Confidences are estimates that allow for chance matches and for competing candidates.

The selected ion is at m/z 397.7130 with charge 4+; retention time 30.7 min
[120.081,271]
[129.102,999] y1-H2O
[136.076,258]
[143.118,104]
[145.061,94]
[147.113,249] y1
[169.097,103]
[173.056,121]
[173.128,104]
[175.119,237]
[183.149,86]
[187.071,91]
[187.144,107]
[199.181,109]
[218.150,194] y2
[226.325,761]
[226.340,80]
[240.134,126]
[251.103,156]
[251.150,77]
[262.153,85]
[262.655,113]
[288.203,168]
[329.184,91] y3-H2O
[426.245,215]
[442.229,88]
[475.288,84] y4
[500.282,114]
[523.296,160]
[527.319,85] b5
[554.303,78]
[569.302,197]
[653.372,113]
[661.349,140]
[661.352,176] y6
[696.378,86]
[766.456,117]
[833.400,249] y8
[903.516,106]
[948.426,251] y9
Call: LKVEGLDGDGEKEAK
Assignment confidence: high, 99%
Modifications: none | Calculated mass: 1586.8152 Da | Precursor error: +4.9 ppm | Matched intensity: 34% | Backbone bonds with an ion: 7 of 14 | Protein's organism: Rattus norvegicus | Observed mass: 1586.823 Da
Looks chimeric with: ITAHLVHELR, 3+, precursor 396.90. Ions: y1 175.119, y2 288.203, y4 554.303, y5 653.372, y6 766.456, y7 903.516

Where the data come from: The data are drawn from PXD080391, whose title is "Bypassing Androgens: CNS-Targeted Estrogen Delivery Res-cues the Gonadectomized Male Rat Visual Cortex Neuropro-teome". The sample was taken from Rattus norvegicus. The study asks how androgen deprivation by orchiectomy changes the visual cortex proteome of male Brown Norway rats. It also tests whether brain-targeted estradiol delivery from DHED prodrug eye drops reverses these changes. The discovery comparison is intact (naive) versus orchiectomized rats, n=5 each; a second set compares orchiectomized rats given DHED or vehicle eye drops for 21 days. Visual cortex homogenized in 8 M urea, reduced, alkylated, trypsin digested, C18 cleanup; nanoLC on PepMap Neo C18 with Orbitrap Exploris 480, positive mode, DDA (90 min gradient) and DIA (60 min, variable 8 m/z windows). enzyme=trypsin. Data acquired on Orbitrap Exploris 480.